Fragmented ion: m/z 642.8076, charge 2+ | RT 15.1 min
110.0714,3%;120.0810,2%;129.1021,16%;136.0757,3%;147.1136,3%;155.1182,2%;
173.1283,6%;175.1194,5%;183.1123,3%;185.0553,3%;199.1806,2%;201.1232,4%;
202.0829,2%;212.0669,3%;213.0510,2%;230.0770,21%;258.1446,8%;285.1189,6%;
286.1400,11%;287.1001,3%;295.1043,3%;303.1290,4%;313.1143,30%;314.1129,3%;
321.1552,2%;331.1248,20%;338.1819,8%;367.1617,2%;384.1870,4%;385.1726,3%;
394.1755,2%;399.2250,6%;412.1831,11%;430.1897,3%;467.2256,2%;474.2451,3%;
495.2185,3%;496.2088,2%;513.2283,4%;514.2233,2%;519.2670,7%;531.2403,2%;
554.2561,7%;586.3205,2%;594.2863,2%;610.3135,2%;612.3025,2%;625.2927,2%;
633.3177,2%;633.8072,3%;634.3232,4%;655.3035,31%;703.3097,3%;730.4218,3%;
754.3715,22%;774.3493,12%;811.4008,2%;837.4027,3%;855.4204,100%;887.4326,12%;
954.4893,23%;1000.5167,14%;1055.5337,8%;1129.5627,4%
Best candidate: DNTVTVTSEYR (99%)
Mods: none
Molecular formula: C53H85N15O22
Calculated monoisotopic mass: 1283.5994 Da
Precursor error: +1.0 ppm
Share of listed intensity explained: 69%
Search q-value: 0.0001
Precursor neutral mass: 1283.601 Da
Order not fixed by the main ion series: D1-N2
Marked peaks:
imm(Y)	136.0757
TV-CO internal	173.1283
y1	175.1194
TV-H2O internal	183.1123
TV internal	201.1232
a2	202.0829
b2-H2O	212.0669
b2-NH3	213.0510
b2	230.0770
a3	303.1290
b3-H2O	313.1143
y2-NH3	321.1552
b3	331.1248
y2	338.1819
b4-H2O	412.1831
b4	430.1897
y3	467.2256
b5-H2O	513.2283
y9-H2O^2	519.2670
b5	531.2403
y4	554.2561
b6-H2O	612.3025
precursor-H2O^2	633.8072
y5	655.3035
y6	754.3715
y7-H2O	837.4027
y7	855.4204
y8	954.4893
y9	1055.5337

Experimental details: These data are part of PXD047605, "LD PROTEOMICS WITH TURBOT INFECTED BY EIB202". The analysed material came from Scophthalmus maximus. Sample details: material: liver lipid droplets; time: 48 hours post-injection; treatment: PBS injection (control). The peptides result from digestion with trypsin. Note that the data were acquired on Q Exactive HF with HCD fragmentation.